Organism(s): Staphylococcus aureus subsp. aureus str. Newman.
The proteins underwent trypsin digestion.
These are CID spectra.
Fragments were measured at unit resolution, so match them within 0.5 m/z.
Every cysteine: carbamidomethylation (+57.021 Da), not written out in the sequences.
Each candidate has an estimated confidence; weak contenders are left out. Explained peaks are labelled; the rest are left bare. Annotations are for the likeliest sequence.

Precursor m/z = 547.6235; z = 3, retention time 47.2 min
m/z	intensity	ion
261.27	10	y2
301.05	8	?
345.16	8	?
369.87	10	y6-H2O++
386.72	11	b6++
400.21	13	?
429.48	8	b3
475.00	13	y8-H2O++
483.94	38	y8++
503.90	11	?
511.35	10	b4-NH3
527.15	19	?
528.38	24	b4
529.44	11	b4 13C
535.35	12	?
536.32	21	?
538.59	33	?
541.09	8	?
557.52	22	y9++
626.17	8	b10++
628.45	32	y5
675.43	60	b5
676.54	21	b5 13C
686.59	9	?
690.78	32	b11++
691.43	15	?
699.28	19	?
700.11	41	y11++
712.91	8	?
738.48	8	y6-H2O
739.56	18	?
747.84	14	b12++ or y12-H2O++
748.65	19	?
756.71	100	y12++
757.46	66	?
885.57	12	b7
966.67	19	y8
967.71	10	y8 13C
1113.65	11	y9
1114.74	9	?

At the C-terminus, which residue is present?
That is lysine (K).

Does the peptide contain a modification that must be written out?
No, none to report.

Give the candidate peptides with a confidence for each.
KNWVFPIQTHENK - firm, 99%

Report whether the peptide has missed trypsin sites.
1 missed: after K1.